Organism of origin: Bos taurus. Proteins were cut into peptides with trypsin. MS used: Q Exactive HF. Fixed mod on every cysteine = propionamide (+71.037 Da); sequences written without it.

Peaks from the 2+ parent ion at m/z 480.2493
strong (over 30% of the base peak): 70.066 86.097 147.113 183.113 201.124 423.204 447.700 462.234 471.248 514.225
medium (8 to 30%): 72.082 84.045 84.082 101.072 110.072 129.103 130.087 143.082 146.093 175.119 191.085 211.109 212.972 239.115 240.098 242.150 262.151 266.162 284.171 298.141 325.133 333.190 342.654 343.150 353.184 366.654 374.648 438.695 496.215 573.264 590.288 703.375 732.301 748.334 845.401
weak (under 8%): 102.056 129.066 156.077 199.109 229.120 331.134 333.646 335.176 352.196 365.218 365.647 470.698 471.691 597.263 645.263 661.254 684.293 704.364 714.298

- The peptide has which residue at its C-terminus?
  It is arginine (R).

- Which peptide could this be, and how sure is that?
  QQLQEASR (0.99)

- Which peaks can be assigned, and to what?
  175.119	y1
262.151	y2
333.190	y3
462.234	y4
590.288	y5
703.375	y6
352.196	y6 2+
573.264	y5-NH3
239.115	b2-H2O
240.098	b2-NH3
353.184	b3-NH3
101.072	a1
471.248	prec-H2O 2+
84.045	E-H2O immonium
86.097	L/I immonium
102.056	E immonium

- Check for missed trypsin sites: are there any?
  None.

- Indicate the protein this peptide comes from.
  Clustered mitochondria protein homolog (CLUH, A0A3Q1LJJ5), residues 1458 to 1465.

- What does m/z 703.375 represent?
  m/z 703.375: y6, the last 6 residues (LQEASR), charge 1+.